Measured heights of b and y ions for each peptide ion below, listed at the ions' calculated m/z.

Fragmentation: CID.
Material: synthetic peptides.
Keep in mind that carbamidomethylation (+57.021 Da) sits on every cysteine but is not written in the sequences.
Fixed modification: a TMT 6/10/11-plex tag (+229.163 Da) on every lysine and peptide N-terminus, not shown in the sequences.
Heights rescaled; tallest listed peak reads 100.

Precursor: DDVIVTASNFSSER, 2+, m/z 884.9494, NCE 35
304.162/1% [y2]
345.197/19% [b1]
391.194/2% [y3]
460.224/100% [b2]
478.226/4% [y4]
559.292/52% [b3]
625.294/4% [y5]
672.377/61% [b4]
739.337/7% [y6]
771.445/48% [b5]
826.369/18% [y7]
872.493/13% [b6]
897.406/21% [y8]
943.530/10% [b7]
998.454/60% [y9]
1030.562/7% [b8]
1097.522/69% [y10]
1144.605/7% [b9]
1210.606/54% [y11]
1291.673/10% [b10]
1309.675/83% [y12]
1378.705/5% [b11]
1424.702/24% [y13]
1465.737/2% [b12]
1594.780/15% [b13]

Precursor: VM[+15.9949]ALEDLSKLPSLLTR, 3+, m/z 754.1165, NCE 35
343.713/6% [y6 2+]
678.942/100% [y10 2+]
686.420/17% [y6]
736.456/17% [y11 2+]
787.965/11% [b10 2+]
799.504/6% [y7]
893.038/6% [y14 2+]
904.465/22% [b6]

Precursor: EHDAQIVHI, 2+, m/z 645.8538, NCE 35
269.161/29% [y2]
341.672/1% [b4 2+]
359.213/3% [b1]
368.229/8% [y3]
405.701/25% [b5 2+]
462.243/33% [b6 2+]
466.751/1% [y8 2+]
481.313/3% [y4]
496.272/3% [b2]
511.777/21% [b7 2+]
580.307/100% [b8 2+]
609.372/5% [y5]
611.299/29% [b3]
680.409/15% [y6]
682.336/4% [b4]
795.436/1% [y7]
810.394/12% [b5]
923.478/27% [b6]
932.495/3% [y8]
1022.547/88% [b7]